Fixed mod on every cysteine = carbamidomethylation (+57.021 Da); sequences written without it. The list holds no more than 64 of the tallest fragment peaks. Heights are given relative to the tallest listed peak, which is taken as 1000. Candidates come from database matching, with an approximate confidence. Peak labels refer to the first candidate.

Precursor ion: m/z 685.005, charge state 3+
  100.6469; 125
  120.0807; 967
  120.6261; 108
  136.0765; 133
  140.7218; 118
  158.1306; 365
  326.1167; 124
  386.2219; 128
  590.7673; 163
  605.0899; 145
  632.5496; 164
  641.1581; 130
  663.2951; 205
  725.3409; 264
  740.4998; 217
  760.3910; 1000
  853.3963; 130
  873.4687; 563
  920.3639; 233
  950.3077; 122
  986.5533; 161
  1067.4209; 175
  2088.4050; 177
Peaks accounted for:
760.3910 y7
120.0807 imm. F
873.4687 y8
920.3639 b7
663.2951 b5
1067.4209 b8
590.7673 b9²⁺
986.5533 y9
136.0765 imm. Y
Candidate sequences: {"YRPDMPCFLLSNQNAVK": "90%"}
PTMs: only the fixed ones
Formula: C90H141N25O26S2
Matched intensity: 61%
Neutral mass: 2051.993 Da

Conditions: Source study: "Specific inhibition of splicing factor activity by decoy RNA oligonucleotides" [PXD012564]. This sample is of Homo sapiens origin. Proteins were digested with trypsin. Note that the instrument was Q Exactive. Processing: isotope clusters collapsed and converted to charge 1; other peaks left as measured.